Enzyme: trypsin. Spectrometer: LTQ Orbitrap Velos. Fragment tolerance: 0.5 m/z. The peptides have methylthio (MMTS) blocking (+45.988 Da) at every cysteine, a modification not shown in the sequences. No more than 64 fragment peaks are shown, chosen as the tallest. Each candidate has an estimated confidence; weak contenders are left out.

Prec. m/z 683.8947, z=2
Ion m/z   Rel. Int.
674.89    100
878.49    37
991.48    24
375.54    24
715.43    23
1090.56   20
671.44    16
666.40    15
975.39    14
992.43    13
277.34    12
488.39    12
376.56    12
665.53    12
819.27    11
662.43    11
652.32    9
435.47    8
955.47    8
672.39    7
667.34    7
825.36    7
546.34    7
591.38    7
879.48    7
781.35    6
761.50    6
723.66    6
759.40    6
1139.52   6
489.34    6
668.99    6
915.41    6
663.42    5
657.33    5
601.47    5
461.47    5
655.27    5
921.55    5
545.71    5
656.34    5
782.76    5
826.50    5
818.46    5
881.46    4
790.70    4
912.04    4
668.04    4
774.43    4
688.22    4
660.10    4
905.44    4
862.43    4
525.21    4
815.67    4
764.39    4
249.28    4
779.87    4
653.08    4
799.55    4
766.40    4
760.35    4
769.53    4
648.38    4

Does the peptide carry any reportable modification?
Nope.

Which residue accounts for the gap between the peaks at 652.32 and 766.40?
The separation is 114.08, consistent with asparagine (N) at residue mass 114.04.

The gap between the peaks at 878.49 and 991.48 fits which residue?
With a residue mass of 113.08, leucine or isoleucine (L/I) matches the gap of 112.99.

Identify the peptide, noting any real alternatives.
FEVIYNLLSLR - 90%

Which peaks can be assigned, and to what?
p-H2O++: 674.89
y7+: 878.49
y8+: 991.48
y6+: 715.43
y9+: 1090.56
b8-NH3+: 975.39
b2+: 277.34
y4+: 488.39
b5+: 652.32
b7-NH3+: 862.43
b6+: 766.40

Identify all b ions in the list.
b2, b5 and b6.